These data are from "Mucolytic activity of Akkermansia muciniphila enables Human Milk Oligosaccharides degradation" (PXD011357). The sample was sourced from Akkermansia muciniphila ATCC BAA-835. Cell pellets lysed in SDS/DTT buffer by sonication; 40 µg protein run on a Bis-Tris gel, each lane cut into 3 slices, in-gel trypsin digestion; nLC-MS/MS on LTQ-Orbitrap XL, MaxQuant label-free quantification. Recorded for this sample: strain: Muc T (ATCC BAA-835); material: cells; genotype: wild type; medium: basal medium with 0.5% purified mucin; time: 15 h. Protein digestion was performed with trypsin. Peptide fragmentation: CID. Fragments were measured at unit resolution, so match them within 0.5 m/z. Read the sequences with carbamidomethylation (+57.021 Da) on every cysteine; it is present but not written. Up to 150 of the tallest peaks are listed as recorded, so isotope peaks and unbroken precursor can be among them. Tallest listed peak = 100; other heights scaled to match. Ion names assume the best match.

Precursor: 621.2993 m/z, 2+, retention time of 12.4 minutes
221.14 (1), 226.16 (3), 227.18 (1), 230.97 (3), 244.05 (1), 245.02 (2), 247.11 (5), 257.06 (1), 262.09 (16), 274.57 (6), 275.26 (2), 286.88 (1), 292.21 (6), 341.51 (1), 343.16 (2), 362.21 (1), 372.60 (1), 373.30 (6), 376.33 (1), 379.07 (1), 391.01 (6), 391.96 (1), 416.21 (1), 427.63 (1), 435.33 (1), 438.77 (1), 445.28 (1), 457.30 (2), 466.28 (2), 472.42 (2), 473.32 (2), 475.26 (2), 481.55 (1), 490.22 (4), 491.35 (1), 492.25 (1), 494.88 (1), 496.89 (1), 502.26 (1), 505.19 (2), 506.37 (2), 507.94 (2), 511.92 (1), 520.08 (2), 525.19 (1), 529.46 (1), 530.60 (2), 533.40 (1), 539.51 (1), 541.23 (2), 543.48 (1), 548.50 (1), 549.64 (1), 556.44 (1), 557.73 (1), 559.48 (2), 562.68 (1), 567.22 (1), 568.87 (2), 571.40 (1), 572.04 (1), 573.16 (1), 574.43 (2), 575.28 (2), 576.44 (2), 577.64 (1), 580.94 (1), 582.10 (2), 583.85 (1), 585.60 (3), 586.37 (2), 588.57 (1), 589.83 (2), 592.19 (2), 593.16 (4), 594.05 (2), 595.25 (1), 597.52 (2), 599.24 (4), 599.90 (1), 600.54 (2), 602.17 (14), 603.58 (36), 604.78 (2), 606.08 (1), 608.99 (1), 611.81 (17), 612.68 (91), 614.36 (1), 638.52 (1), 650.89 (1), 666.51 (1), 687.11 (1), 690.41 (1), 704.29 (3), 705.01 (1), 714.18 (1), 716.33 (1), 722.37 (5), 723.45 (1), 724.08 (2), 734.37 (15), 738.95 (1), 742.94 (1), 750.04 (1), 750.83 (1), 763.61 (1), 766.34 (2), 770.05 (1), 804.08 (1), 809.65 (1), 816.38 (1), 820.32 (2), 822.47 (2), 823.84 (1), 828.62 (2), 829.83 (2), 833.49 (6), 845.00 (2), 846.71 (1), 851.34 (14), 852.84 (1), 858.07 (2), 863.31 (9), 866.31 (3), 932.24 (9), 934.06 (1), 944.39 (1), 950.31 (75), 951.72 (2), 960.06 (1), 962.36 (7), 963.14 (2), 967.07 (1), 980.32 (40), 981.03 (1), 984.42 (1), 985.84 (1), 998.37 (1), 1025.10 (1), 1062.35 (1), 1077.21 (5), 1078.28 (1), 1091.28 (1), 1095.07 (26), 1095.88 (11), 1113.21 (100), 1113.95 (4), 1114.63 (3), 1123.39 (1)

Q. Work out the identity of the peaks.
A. 262.09 (y2), 391.01 (y3), 520.08 (y4), 734.37 (y6), 863.31 (y7), 950.31 (y8), 1113.21 (y9), 292.21 (b2), 722.37 (b6), 851.34 (b7), 980.32 (b8), 932.24 (y8-H2O), 490.22 (b4-H2O), 704.29 (b6-H2O), 962.36 (b8-H2O), 612.68 (prec-H2O^2+), 391.96 (y3 isotope), 491.35 (b4-H2O isotope), 723.45 (b6 isotope)

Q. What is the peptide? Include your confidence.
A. KYSELTEEDK
Assignment confidence: 99%
Alternative assignments: none

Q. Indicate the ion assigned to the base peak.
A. The ion y9 accounts for m/z 1113.21: the last 9 residues (YSELTEEDK), charge 1+.

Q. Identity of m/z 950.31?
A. The signal at m/z 950.31 is annotated y8: the last 8 residues (SELTEEDK), charge 1+.

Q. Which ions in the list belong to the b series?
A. b2, b6, b7 and b8.

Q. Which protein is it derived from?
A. Chaperone protein DnaK (dnaK, B2UKV6), residues 76 to 85.